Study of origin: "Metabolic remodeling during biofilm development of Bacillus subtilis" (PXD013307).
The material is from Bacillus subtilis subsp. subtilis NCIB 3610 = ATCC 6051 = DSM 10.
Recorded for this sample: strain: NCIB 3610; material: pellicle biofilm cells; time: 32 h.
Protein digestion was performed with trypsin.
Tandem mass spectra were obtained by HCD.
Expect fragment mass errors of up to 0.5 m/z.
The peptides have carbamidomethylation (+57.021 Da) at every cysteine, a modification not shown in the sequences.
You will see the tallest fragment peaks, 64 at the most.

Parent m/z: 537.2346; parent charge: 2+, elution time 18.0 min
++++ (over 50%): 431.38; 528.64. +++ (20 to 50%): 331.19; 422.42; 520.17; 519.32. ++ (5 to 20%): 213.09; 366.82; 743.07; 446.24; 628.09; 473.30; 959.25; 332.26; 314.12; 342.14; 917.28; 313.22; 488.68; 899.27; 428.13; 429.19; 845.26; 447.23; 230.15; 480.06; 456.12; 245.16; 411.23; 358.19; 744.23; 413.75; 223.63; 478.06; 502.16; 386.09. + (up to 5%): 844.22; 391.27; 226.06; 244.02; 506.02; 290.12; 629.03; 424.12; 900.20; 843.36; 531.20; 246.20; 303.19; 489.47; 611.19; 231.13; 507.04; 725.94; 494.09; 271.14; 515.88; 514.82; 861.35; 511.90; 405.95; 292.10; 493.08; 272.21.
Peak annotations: b2 (213.09), y2-H2O (313.22), a3 or y2-NH3 (314.12), y2 (331.19), b3 (342.14), y6^2 (366.82), y7^2 (431.38), y3 (446.24), b4 (456.12), y8^2 (488.68), b6-NH3 (611.19), b6 (628.09), b6 isotope (629.03), y7-H2O (843.36), y7 (861.35), b8 (899.27), b8 isotope (900.20), y8-NH3 (959.25)
Suggested sequence: PDENGDDRR
How sure: almost certain
Modified residues: none | Formula: C40H64N16O19 | Precursor error: +1.2 ppm | Cleavages seen: 7 of 8 | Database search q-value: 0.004 | Protein: Glutamate synthase [NADPH] large chain (gltA, P39812) | Location: 907-915 | Specificity: one end was not made by the enzyme